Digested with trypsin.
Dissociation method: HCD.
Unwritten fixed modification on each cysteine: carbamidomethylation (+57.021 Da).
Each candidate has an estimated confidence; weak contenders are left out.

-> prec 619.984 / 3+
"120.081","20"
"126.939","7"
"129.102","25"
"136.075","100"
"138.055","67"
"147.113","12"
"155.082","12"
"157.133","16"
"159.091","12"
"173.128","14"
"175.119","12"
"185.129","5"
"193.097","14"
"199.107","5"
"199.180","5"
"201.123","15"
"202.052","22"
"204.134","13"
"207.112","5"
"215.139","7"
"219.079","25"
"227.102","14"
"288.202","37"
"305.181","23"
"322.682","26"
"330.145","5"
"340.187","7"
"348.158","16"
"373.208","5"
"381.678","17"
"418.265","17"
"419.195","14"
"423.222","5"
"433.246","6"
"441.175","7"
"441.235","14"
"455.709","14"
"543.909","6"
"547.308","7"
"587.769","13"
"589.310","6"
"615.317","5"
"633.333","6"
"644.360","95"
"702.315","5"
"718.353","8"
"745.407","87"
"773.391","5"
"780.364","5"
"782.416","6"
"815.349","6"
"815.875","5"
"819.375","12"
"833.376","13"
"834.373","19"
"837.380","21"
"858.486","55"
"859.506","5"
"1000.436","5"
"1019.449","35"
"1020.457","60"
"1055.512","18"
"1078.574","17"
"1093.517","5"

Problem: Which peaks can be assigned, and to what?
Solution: 129.10: y1-H2O; 136.08: Imm-Y; 147.11: y1; 157.13: int LA-CO; 173.13: a2; 185.13: int LA; 199.11: int TP; 201.12: b2; 204.13: y2; 215.14: int IT; 227.10: int PE; 305.18: y3; 322.68: y6^2+; 330.15: b3-H2O; 340.19: int PEI; 348.16: b3; 373.21: y7^2+; 418.27: y4; 419.20: int SM(ox)LA; 441.24: int ITPE; 547.31: y5; 615.32: b6-H2O; 644.36: y6; 745.41: y7; 780.36: b7; 819.38: b8-H2O; 837.38: b8; 858.49: y8; 1000.44: b9; 1078.57: y10

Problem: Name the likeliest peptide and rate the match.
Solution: ISM(ox)LATM(ox)GYITPEITGK (prob. 99%)